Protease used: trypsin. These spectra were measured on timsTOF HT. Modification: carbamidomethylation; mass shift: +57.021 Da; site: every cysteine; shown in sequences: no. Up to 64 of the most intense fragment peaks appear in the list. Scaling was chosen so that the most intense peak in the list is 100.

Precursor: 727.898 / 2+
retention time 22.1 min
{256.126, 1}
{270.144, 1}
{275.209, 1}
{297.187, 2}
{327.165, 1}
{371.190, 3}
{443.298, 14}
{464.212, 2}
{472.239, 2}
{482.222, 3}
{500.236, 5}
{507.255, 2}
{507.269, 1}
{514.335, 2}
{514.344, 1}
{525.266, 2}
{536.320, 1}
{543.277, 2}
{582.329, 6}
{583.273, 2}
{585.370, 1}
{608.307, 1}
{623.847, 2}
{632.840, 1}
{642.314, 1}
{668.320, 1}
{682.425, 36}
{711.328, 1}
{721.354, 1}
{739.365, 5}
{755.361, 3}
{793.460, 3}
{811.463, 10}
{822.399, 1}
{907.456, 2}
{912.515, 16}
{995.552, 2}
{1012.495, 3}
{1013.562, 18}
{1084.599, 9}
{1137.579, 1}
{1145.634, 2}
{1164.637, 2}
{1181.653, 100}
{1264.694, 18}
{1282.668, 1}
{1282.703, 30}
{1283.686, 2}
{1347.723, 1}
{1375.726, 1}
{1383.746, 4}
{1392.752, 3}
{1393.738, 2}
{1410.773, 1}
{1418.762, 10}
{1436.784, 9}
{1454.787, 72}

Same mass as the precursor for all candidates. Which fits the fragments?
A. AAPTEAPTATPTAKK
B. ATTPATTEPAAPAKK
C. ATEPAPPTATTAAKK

Result: B, ATTPATTEPAAPAKK. b and y ions with a match: 3 for A, 15 for B and 3 for C.

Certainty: firm
Fragment assignments: 1181.653 = y12 | 1454.787 = parent | 682.425 = y7 | 1282.703 = y13 | 1264.694 = y13-H2O | 1013.562 = y10 | 912.515 = y9 | 443.298 = y4 | 811.463 = y8 | 1084.599 = y11 | 582.329 = y12-H2O++ | 500.236 = internal PATTE | 1383.746 = y14 | 371.190 = b4 | 755.361 = b8-H2O | 793.460 = y8-H2O | 1012.495 = b11 | 525.266 = b6-H2O | 514.335 = y5 | 543.277 = b6 | 995.552 = y10-H2O | 256.126 = b3-H2O | 585.370 = y6 | 536.320 = internal PAAPAK | 275.209 = y2 | 270.144 = internal TPA